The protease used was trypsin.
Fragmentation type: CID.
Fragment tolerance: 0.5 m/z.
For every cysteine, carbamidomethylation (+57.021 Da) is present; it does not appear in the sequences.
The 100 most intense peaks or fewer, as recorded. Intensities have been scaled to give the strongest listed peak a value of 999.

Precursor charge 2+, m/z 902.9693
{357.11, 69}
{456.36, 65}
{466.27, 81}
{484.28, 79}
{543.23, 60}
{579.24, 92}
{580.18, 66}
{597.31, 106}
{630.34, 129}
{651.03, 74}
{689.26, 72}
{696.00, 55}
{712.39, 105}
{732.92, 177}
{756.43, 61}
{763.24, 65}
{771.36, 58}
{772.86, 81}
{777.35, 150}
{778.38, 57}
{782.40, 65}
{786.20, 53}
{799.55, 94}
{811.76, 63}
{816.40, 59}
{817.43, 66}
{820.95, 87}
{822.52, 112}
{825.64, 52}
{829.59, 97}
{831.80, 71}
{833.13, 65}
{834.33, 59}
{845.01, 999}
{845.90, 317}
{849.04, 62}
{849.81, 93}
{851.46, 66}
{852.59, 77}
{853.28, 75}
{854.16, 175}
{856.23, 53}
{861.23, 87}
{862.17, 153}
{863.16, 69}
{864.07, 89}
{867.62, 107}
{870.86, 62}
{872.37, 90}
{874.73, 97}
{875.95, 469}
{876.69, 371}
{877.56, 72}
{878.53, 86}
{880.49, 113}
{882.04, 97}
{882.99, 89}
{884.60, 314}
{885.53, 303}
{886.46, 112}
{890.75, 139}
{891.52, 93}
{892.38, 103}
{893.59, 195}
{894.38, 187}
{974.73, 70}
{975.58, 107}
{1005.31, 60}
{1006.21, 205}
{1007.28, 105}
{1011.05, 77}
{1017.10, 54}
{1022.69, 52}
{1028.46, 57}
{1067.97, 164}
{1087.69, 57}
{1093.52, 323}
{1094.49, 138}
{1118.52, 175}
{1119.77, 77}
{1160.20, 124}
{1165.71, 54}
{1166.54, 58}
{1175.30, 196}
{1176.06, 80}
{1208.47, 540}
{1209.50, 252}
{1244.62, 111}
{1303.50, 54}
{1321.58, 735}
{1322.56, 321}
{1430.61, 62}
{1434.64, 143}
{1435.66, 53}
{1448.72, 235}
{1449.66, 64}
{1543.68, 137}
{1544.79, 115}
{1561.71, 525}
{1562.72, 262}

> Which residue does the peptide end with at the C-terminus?
That is lysine (K).

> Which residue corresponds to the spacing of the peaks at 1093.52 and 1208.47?
The two peaks differ by 114.95; this matches aspartate (D), residue mass 115.03.

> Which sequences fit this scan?
- LGSLILDSNDFSGEIPK	99%

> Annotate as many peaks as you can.
| m/z | ion |
|---|---|
| 357.11 | y3 |
| 456.36 | a5 |
| 466.27 | b5-H2O |
| 484.28 | b5 |
| 543.23 | y5 |
| 579.24 | b6-H2O |
| 597.31 | b6 |
| 630.34 | y6 |
| 712.39 | b7 |
| 771.36 | a8 |
| 777.35 | y7 |
| 778.38 | y7+i |
| 782.40 | b8-NH3 |
| 799.55 | b8 |
| 892.38 | y8 |
| 1028.46 | b10 |
| 1093.52 | y10 |
| 1094.49 | y10+i |
| 1208.47 | y11 |
| 1209.50 | y11+i |
| 1244.62 | b12-H2O |
| 1303.50 | y12-H2O |
| 1321.58 | y12 |
| 1322.56 | y12+i |
| 1430.61 | b14-H2O |
| 1434.64 | y13 |
| 1435.66 | y13+i |
| 1448.72 | b14 |
| 1449.66 | b14+i |
| 1543.68 | b15-H2O |
| 1544.79 | b15-H2O+i |
| 1561.71 | b15 |
| 1562.72 | b15+i |

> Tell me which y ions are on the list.
y3, y5, y6, y7, y8, y10, y11, y12 and y13.

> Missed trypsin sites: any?
Missed cleavages: none.

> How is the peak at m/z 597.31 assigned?
The identity of the m/z 597.31 peak is b6: the first 6 residues (LGSLIL), charge 1+.